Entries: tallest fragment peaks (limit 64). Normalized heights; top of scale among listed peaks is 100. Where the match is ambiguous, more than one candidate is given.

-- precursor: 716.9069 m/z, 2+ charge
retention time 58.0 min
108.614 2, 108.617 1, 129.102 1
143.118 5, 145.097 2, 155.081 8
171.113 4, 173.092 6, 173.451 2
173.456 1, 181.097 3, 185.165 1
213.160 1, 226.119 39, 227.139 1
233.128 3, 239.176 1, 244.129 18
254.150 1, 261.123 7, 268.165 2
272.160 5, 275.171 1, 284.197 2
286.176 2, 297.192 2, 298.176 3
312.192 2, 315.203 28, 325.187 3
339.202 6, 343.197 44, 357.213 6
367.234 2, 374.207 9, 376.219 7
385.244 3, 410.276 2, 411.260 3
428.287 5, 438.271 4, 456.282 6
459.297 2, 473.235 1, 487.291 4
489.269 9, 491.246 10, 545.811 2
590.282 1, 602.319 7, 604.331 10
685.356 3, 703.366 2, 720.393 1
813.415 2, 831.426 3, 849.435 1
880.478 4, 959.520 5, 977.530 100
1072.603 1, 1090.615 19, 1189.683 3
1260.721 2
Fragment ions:
275.17: y2
376.22: y3
491.25: y4
604.33: y5
880.48: y7
977.53: y8
489.27: y8++
1090.62: y9
545.81: y9++
1189.68: y10
1260.72: y11
173.09: b2
244.13: b3
343.20: b4
456.28: b5
129.10: y1-H2O
473.24: y4-H2O
959.52: y8-H2O
1072.60: y9-H2O
155.08: b2-H2O
226.12: b3-H2O
325.19: b4-H2O
438.27: b5-H2O
145.10: a2
315.20: a4
428.29: a5
143.12: int. AV-CO
171.11: int. AV
185.17: int. VI-CO
213.16: int. VI
233.13: int. PY-CO
254.15: int. TAV-H2O
261.12: int. PY
272.16: int. TAV
284.20: int. AVI
374.21: int. IPY
385.24: int. TAVI
487.29: int. IPYI
602.32: int. PYIID
703.37: int. PYIIDT
Interpretation: ATAVIPYIIDTQK [very high, 99%]
Mods: none
Formula: C66H109N15O20
Share of listed intensity explained: 88%
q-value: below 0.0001
Protein: Small ribosomal subunit protein bS18 (rpsR, A0AA86DXT0)
Residues: 65-77
Measured neutral mass: 1431.799 Da
Order taken from the database: A1-T2, Y7-I8, Q12-K13

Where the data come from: Species listed for the study: Sulfurospirillum multivorans and Sulfurospirillum cavolei NBRC 109482. Experimental condition: material: cells; extract: crude extract, short SDS gel cleanup. Digestion protease: trypsin. How were the spectra acquired? On Orbitrap Fusion, using HCD.